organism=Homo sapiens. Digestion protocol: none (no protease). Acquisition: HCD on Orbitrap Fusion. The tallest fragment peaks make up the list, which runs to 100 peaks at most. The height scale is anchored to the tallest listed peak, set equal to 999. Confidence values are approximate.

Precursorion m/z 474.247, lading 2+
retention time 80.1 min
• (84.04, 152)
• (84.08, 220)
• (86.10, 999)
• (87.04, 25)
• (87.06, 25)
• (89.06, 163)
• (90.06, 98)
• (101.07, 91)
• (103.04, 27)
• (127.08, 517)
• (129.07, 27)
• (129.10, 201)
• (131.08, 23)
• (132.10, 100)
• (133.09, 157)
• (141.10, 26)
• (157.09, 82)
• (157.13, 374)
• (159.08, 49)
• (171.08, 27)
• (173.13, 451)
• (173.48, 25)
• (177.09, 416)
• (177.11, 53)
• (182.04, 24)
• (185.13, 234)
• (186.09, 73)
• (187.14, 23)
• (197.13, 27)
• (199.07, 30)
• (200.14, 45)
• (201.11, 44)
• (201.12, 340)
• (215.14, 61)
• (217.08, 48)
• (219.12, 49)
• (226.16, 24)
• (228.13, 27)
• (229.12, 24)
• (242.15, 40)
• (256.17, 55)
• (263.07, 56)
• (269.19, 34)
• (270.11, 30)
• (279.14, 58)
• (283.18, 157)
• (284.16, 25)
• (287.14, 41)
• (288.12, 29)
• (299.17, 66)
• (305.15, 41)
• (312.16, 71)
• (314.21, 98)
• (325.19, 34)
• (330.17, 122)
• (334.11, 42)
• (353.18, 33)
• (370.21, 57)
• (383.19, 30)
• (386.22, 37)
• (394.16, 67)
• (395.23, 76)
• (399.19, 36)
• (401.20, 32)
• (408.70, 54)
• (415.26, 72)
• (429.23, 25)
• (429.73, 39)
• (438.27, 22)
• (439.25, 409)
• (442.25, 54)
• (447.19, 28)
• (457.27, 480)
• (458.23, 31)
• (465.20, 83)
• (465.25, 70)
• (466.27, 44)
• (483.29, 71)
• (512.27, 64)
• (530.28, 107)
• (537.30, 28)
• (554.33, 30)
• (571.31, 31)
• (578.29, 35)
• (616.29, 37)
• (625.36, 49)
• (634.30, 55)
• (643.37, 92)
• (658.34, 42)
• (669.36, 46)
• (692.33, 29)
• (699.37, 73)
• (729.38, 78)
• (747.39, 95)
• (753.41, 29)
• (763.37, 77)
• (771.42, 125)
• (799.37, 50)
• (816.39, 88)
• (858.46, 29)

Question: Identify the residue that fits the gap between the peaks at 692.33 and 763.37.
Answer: With a residue mass of 71.04, alanine (A) matches the gap of 71.04.

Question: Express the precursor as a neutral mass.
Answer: By the relation M = (m/z − 1.00728) × 2, M is 946.479 Da.

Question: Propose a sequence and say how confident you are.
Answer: ALANLADM(+15.99)L (confidence 0.99)

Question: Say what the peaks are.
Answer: [(86.10, "imm. L/I"), (87.06, "imm. N"), (132.10, "y1"), (157.13, "a2"), (185.13, "b2"), (215.14, "y2-CH4SO"), (256.17, "b3"), (279.14, "y2"), (299.17, "int. LAN"), (330.17, "y3-CH4SO"), (334.11, "int. ADM(+15.99)"), (353.18, "b4-NH3"), (370.21, "b4"), (394.16, "y3"), (401.20, "y4-CH4SO"), (442.25, "precursor-CH4SO^2+"), (447.19, "y4-H2O"), (465.20, "y4"), (466.27, "b5-NH3"), (483.29, "b5"), (537.30, "b6-NH3"), (554.33, "b6"), (578.29, "y5"), (669.36, "b7"), (692.33, "y6"), (699.37, "y7-CH4SO"), (763.37, "y7"), (799.37, "b8-NH3"), (816.39, "b8")]

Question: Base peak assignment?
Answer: The signal at m/z 86.10 corresponds to imm. L/I, namely the immonium ion of leucine or isoleucine.

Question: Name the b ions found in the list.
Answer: b2, b3, b4, b5, b6, b7 and b8.